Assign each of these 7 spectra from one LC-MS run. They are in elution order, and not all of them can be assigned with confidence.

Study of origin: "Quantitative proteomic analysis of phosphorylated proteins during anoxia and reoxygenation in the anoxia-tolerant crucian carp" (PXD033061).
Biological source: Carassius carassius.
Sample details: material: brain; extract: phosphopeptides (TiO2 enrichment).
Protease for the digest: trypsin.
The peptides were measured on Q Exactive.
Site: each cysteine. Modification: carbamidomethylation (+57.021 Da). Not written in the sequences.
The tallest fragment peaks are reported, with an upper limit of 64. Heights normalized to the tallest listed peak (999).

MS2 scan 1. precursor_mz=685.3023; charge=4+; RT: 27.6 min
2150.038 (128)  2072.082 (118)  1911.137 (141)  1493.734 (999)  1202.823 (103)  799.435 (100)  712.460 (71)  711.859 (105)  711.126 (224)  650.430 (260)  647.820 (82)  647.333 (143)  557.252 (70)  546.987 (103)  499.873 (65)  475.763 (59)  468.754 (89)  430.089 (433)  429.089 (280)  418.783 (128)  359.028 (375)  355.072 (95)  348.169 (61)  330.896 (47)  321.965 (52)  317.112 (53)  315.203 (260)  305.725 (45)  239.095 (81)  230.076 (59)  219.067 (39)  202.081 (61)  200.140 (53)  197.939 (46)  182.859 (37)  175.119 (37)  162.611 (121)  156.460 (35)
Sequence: SNDNENDNDNIAELEDHNQNKPAK, 0.90
PTMs: none | Elemental formula: C108H168N36O48 | Calculated mass: 2737.1812 Da | Error: -0.4 ppm | Matched intensity: 35% | From protein: Transforming acidic coiled-coil-containing protein 2-like isoform X1 (LOC113056922, A0A6P6L7F4)
Identified fragments: 315.20 -> y_3, 799.44 -> y_7, 468.75 -> y_8++, 647.33 -> y_11++, 711.86 -> y_12++, 1493.73 -> y_13, 202.08 -> b_2, 317.11 -> b_3, 200.14 -> y_2-H2O

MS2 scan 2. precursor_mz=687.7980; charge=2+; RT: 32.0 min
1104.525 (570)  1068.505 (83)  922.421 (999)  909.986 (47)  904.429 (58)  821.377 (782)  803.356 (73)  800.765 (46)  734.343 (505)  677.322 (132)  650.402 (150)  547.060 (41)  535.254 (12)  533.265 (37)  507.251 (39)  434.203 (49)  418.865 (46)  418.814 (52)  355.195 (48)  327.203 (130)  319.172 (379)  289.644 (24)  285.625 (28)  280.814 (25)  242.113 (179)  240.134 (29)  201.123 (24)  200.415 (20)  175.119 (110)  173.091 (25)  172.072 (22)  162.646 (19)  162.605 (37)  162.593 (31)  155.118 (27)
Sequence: TAS(ph)LTSGGSVDGSR, 0.99
PTMs: phosphorylation on S3 | Elemental formula: C50H88N17O26P | Calculated mass: 1373.5824 Da | Error: -0.7 ppm | Matched intensity: 80%
Identified fragments: 175.12 -> y_1, 319.17 -> y_3, 434.20 -> y_4, 533.27 -> y_5, 677.32 -> y_7, 734.34 -> y_8, 821.38 -> y_9, 922.42 -> y_10, 173.09 -> b_2, 803.36 -> y_9-H2O, 1104.53 -> y_12-H3PO4, 242.11 -> b_3-H3PO4, 355.20 -> b_4-H3PO4

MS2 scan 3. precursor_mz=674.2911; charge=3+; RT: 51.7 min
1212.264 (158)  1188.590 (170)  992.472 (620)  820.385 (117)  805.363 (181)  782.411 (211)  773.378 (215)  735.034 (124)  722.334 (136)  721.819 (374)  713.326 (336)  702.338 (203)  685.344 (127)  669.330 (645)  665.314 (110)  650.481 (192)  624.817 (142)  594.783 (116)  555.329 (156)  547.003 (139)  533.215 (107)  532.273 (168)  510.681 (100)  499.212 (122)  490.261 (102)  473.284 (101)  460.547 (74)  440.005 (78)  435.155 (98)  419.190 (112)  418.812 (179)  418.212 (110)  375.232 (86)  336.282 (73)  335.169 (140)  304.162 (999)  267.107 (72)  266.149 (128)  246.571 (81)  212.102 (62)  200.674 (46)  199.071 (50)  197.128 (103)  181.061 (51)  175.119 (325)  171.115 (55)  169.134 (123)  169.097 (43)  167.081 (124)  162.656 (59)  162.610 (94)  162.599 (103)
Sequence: QSS(ph)PVNSTENDIHIDER, 0.85; alternatively anything else, 0.15
PTMs: phosphorylation on S3 | Elemental formula: C78H126N25O36P | Calculated mass: 2019.8535 Da | Error: -1.0 ppm | Matched intensity: 31% | From protein: Eukaryotic translation initiation factor 4E type 3 (eif4e3, A0A6P6J4Y0)
Identified fragments: 175.12 -> y_1, 304.16 -> y_2, 419.19 -> y_3, 532.27 -> y_4, 669.33 -> y_5, 335.17 -> y_5++, 782.41 -> y_6, 199.07 -> b_2-NH3

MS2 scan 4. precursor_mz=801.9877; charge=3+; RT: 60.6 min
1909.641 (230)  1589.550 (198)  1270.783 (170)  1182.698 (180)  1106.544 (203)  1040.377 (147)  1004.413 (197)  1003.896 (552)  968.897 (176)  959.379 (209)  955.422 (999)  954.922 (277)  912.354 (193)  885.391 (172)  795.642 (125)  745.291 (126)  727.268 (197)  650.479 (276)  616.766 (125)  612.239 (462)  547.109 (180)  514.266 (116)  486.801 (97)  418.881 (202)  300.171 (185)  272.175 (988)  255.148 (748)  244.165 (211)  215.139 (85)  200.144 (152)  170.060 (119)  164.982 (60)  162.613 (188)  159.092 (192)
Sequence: WLAAGRPDES(ph)AEEGQDGSGS(ph)PK, 0.70; alternatively WLAAGRPDES(ph)AEEGQDGS(ph)GSPK, 0.20
The peaks do not settle the modification site.
Identified fragments (first sequence): 244.17 -> y_2, 612.24 -> y_6, 727.27 -> y_7, 912.35 -> y_9, 300.17 -> b_2, 968.90 -> b_18++, 514.27 -> y_6-H3PO4, 1003.90 -> y_20-H3PO4++, 272.18 -> a_2, 159.09 -> immonium W

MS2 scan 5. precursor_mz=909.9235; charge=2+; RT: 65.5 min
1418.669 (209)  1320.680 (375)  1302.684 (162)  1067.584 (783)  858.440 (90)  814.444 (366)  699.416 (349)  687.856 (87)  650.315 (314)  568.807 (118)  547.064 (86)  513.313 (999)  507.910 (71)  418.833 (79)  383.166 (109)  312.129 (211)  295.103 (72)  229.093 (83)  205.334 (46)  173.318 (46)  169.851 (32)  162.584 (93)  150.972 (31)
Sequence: NNTAPSS(ph)PGVDSVPLQR, 0.85; alternatively anything else, 0.15
PTMs: phosphorylation on S7 | Elemental formula: C72H120N23O30P | Calculated mass: 1817.8309 Da | Error: +0.8 ppm | Matched intensity: 75% | From protein: Catenin delta-2 isoform X2 (ctnnd2a, A0A6P6JEB4)
Identified fragments: 513.31 -> y_4, 699.42 -> y_6, 814.44 -> y_7, 1067.58 -> y_10, 1418.67 -> y_13, 229.09 -> b_2, 568.81 -> y_11-H3PO4++, 1320.68 -> y_13-H3PO4, 312.13 -> b_3-H2O, 383.17 -> b_4-H2O

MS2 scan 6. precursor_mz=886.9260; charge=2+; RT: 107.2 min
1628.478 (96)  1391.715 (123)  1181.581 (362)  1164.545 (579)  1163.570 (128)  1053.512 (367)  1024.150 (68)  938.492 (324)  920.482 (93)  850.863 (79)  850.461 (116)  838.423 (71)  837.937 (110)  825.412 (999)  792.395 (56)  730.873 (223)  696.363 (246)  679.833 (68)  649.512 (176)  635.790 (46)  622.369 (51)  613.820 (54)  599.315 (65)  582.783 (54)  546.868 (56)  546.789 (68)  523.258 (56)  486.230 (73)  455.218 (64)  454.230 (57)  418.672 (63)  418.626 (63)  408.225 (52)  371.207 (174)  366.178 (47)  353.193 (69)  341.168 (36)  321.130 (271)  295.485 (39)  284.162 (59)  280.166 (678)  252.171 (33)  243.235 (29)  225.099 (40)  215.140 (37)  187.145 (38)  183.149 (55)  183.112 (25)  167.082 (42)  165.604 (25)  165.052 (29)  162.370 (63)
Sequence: TLS(ph)PLQDLPEIDHSK, 0.99
PTMs: phosphorylation on S3 | Elemental formula: C74H122N19O29P | Calculated mass: 1771.8393 Da | Error: -1.1 ppm | Matched intensity: 64% | From protein: Microtubule-associated protein 1B-like (LOC113049537, A0A6P6K7B5)
Identified fragments: 371.21 -> y_3, 486.23 -> y_4, 599.32 -> y_5, 825.41 -> y_7, 938.49 -> y_8, 1053.51 -> y_9, 1181.58 -> y_10, 1391.72 -> y_12, 696.36 -> y_12++, 215.14 -> b_2, 353.19 -> y_3-H2O, 920.48 -> y_8-H2O, 1163.57 -> y_10-H2O, 1164.55 -> y_10-NH3, 582.78 -> y_10-NH3++, 730.87 -> y_13-H3PO4++, 284.16 -> b_3-H3PO4, 850.46 -> b_8-H3PO4, 187.15 -> a_2, 837.94 -> precursor-H3PO4++, 225.10 -> internal HS, 366.18 -> internal IDH, 454.23 -> internal PLQD, 455.22 -> internal DLPE

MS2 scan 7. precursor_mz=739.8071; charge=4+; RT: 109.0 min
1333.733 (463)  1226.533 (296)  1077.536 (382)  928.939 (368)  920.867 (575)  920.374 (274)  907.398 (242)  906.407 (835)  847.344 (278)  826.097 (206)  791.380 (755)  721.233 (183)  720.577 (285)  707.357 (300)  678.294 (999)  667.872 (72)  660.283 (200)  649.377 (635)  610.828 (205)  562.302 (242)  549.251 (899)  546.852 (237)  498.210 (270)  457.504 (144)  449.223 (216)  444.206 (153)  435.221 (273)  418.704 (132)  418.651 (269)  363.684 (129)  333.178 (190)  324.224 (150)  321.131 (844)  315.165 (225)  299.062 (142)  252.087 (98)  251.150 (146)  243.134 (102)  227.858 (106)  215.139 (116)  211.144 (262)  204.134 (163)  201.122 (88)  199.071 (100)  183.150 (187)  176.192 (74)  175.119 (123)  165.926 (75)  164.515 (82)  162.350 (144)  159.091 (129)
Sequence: LHKT(ph)EDGEWEWSDDELDLESEEGK, 0.45; alternatively LHKTEDGEWEWS(ph)DDELDLESEEGK, 0.45
The peaks do not settle the modification site.
From protein: non-specific serine/threonine protein kinase (oxsr1a, A0A6P6R4X4)
Identified fragments (first sequence): 204.13 -> y_2, 333.18 -> y_3, 549.25 -> y_5, 678.29 -> y_6, 791.38 -> y_7, 906.41 -> y_8, 251.15 -> b_2, 315.17 -> y_3-H2O, 444.21 -> y_4-H2O, 660.28 -> y_6-H2O, 920.37 -> b_15-H3PO4++, 159.09 -> immonium W